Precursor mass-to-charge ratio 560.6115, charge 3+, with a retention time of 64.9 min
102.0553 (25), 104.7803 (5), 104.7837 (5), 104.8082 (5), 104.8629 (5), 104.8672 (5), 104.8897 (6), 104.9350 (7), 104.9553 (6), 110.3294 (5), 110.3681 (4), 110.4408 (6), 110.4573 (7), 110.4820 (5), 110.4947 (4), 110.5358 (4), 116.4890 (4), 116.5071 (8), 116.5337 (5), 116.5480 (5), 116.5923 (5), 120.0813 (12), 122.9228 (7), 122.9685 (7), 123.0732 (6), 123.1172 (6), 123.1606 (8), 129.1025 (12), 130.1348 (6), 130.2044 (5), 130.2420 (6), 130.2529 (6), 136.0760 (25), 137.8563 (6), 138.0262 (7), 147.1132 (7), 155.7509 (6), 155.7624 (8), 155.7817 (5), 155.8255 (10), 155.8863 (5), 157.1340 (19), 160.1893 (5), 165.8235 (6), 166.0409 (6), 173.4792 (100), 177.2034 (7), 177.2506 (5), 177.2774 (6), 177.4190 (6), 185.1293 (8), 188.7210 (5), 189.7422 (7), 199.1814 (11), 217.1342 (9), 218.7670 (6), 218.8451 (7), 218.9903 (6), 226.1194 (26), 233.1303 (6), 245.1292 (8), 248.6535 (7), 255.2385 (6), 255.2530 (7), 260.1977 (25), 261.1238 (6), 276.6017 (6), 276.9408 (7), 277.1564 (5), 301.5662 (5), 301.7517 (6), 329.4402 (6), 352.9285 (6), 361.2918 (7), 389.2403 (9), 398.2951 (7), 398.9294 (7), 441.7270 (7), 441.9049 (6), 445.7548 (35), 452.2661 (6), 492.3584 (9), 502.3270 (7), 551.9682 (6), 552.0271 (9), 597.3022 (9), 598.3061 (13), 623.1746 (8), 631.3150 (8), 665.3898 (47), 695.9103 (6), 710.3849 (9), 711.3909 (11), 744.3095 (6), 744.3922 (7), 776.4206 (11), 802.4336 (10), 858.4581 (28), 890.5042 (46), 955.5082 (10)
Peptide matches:
  LAMDTEEPQYLELK, probability 0.99
PTMs: none
Molecular formula: C74H118N16O26S
Monoisotopic mass: 1678.8124 Da
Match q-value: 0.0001
Protein: DNA-directed RNA polymerase subunit alpha (rpoA, Q72CF4)
Protein positions: 102-115
Taxon: Nitratidesulfovibrio vulgaris
Stretches of unproven order: L1-A2, M3-E7, P8-Q9
Peaks accounted for: 102.06 imm(E), 129.10 y1-H2O, 136.08 imm(Y), 147.11 y1, 157.13 a2, 185.13 b2, 260.20 y2, 389.24 y3, 445.75 y7++, 502.33 y4, 631.32 int. PQYLE, 665.39 y5, 744.39 int. PQYLEL, 776.42 y6-NH3, 890.50 y7

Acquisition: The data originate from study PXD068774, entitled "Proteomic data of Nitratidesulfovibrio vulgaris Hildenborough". The sample was obtained from Nitratidesulfovibrio vulgaris str. Hildenborough. Conditions of this sample: strain: Hildenborough DSM 644; material: whole cell pellet; treatment: no sulfamethoxazole; dose: 0 µM; medium: hydrogen, acetate, sulfate; time: day 31, late stationary phase; extract: tryptic digest of crude extract. Enzyme used for proteolysis: trypsin. Instrument and fragmentation method: Orbitrap Fusion, HCD.